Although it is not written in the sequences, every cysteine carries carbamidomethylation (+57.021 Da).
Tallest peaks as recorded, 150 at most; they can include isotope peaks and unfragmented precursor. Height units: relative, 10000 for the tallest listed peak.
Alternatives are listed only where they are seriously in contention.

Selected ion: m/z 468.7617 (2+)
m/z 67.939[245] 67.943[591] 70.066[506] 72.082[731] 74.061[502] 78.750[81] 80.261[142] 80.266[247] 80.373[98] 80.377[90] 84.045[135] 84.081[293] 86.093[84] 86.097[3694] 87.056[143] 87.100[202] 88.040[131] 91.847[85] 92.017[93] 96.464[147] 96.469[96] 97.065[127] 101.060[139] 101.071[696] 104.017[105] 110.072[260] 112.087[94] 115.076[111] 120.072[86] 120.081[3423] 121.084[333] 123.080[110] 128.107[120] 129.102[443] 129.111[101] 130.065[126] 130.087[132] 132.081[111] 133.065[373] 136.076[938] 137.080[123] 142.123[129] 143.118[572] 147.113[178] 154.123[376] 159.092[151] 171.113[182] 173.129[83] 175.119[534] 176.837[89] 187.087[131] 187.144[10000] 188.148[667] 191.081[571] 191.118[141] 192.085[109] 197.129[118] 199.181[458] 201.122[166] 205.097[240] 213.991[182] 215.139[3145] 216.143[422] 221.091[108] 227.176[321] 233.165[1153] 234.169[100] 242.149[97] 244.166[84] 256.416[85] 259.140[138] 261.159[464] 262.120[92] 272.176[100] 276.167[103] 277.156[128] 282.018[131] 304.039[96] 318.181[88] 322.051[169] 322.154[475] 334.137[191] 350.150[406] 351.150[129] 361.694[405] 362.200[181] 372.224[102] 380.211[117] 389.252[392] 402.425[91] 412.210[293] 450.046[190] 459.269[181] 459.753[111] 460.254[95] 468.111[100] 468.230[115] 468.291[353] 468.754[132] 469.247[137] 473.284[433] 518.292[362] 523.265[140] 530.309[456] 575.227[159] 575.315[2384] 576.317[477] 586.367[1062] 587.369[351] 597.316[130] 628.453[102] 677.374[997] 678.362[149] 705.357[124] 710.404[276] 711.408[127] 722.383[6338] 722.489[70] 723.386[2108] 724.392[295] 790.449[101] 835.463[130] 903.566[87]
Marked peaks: 175.119 is y1 +R | 276.167 is y2 +T | 389.252 is y3 +L | 518.292 is y4 +E | 575.315 is y5 +G | 722.383 is y6 +F | 361.694 is y6++ | 835.463 is y7 +L | 215.139 is b2 +TL | 259.140 is y2-NH3 | 372.224 is y3-NH3 | 705.357 is y6-NH3 | 197.129 is b2-H2O | 74.061 is a1 | 187.144 is a2 | 459.753 is p-H2O++ | 205.097 is int(FG) | 233.165 is int(LF-CO) | 261.159 is int(LF) | 318.181 is int(LFG) | 334.137 is int(FGE) | 84.045 is immonium E-H2O | 86.097 is immonium L/I | 112.087 is immonium R-NH3 | 120.081 is immonium F | 87.100 is immonium L/I M+1 | 121.084 is immonium F M+1 | 188.148 is a2 M+1 | 216.143 is b2 M+1 | 234.169 is int(LF-CO) M+1 | 460.254 is p-H2O++ M+1 | 576.317 is y5 M+1 | 723.386 is y6 M+1 | 724.392 is y6 M+2
Match: TLFGELTR
ID confidence: secure
Next best: none
Chemical formula: C42H69N11O13
Mass error: +1.3 ppm
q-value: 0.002
Neutral mass: 935.509 Da
Order not shown by the fragments: none

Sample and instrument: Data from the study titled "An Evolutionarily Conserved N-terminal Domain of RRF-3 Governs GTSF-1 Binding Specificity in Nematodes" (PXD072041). The study covers Caenorhabditis briggsae and Pristionchus pacificus. The sample: material: whole animals (gravid adults); genotype: wild type; treatment: IgG control (rabbit IgG); time: adult; extract: immunoprecipitation. Digested with trypsin. Note that the data were acquired on Q Exactive Plus with HCD fragmentation.